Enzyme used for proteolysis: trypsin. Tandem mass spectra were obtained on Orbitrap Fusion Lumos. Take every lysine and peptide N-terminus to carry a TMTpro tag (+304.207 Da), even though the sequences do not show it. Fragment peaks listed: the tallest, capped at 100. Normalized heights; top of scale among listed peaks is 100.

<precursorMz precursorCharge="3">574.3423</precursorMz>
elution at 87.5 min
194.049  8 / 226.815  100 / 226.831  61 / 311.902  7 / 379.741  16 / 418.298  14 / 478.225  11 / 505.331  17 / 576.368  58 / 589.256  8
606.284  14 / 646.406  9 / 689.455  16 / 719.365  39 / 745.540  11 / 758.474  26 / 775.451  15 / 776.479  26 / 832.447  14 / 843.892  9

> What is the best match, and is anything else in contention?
{"SLAISLILQDTSR": "99%"}

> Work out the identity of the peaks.
y4 478.225, b2 505.331, b3 576.368, y5-NH3 589.256, y5 606.284, b4 689.455, y6 719.365, b5-H2O 758.474, b5 776.479, y7 832.447